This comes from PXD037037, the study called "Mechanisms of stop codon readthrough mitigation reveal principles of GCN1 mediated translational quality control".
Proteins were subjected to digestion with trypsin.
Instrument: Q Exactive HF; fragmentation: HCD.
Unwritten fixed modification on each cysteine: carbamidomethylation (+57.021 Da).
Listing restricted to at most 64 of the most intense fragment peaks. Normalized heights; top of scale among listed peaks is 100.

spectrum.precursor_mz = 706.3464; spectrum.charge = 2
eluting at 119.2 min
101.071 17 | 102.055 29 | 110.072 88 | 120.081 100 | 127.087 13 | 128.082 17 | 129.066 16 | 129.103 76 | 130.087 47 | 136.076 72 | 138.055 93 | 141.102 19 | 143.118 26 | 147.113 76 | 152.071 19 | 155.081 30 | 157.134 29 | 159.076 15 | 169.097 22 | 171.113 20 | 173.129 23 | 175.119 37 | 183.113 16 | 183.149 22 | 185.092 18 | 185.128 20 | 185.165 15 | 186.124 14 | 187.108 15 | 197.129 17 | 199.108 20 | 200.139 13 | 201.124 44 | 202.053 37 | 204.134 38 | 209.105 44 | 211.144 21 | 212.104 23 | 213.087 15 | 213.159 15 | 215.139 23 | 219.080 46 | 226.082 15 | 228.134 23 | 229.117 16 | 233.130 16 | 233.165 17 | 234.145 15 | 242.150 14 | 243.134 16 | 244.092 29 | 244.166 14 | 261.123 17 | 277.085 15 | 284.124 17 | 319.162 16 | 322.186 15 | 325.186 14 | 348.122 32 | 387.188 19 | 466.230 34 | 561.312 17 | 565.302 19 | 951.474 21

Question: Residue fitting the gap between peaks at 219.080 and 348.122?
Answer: The match is glutamate (E): gap 129.042, residue mass 129.043.

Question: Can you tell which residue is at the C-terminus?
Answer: It is lysine (K).

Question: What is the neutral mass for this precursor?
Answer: First m/z − 1.00728, then × 2: 1410.678 Da.

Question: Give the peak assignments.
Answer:
- y1, 147.11
- y2, 204.13
- y3, 319.16
- y4, 466.23
- y5, 565.30
- y9, 951.47
- b2, 219.08
- b3, 348.12
- y1-18, 129.10
- y1-17, 130.09
- y2-18, 186.12
- y2-17, 187.11
- b2-64, 155.08
- b3-64, 284.12
- SDLA internal, 387.19
- imm(E), 102.06
- imm(F), 120.08

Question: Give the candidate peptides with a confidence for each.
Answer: AM[+15.9949]ELSDLAVFN[+0.9840]GK
Posterior probability: 99%

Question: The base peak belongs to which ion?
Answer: The signal at m/z 120.081 is annotated imm(F): the immonium ion of phenylalanine.